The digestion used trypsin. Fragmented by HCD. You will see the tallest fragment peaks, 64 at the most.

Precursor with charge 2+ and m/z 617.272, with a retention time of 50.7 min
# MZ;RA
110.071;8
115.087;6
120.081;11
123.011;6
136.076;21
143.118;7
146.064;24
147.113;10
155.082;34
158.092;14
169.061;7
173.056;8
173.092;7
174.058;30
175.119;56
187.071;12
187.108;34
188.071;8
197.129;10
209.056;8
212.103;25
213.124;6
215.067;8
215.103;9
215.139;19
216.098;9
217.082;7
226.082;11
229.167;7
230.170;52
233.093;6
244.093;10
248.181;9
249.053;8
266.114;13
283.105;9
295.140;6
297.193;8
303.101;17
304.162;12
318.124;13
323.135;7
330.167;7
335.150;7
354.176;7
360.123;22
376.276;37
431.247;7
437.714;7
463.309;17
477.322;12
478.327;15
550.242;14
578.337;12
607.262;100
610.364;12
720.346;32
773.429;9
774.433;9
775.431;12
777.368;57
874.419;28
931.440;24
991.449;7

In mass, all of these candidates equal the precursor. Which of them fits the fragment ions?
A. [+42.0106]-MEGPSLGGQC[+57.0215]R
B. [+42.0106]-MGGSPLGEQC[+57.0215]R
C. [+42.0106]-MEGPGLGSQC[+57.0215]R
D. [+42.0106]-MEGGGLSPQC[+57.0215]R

Answer: C ([+42.0106]-MEGPGLGSQC[+57.0215]R). Match counts for b and y ions: 9 for A, 3 for B, 12 for C and 8 for D.

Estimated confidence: 99%
Assignments: 146.064: a1, 155.082: internal-GP, 158.092: y1-NH3, 169.061: internal-EG-H2O, 174.058: b1, 175.119: y1, 187.071: internal-EG, 212.103: internal-GPG, 216.098: internal-SQ, 303.101: b2, 318.124: y2-NH3, 335.150: y2, 360.123: b3, 437.714: y8++, 550.242: y4, 607.262: y5, 720.346: y6, 777.368: y7, 874.419: y8, 931.440: y9